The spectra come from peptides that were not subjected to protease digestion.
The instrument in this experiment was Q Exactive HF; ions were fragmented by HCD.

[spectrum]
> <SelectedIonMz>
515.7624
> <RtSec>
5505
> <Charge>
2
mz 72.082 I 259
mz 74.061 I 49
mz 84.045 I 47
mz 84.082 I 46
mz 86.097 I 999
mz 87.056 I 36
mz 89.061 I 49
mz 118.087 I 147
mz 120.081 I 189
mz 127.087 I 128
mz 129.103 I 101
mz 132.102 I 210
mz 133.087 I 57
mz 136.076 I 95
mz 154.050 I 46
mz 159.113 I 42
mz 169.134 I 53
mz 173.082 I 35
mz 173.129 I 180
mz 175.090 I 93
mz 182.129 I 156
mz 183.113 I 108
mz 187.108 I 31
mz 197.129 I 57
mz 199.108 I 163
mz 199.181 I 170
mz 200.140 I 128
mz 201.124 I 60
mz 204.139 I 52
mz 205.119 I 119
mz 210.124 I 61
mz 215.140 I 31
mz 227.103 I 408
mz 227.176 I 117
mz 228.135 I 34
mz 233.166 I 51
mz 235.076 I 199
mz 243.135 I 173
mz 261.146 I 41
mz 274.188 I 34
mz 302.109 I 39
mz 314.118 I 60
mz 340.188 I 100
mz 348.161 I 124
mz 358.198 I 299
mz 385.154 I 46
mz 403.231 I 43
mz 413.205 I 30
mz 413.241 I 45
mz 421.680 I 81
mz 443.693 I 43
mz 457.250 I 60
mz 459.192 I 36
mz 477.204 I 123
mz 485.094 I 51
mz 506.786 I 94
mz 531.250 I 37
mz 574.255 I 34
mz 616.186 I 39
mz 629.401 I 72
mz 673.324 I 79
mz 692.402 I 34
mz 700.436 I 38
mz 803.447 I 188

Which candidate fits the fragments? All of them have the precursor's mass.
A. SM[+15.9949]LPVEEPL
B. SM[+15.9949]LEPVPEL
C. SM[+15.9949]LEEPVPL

Final answer: B, SM[+15.9949]LEPVPEL.

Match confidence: 0.99
Peak assignments: imm V = 72.082; imm E-H2O = 84.045; imm L/I = 86.097; y_1 = 132.102; b_2 = 235.076; y_2-H2O = 243.135; y_2 = 261.146; y_3-H2O = 340.188; b_3 = 348.161; y_3 = 358.198; b_4-CH4SO = 413.205; b_4-H2O = 459.192; b_4 = 477.204; b_5 = 574.255; b_6 = 673.324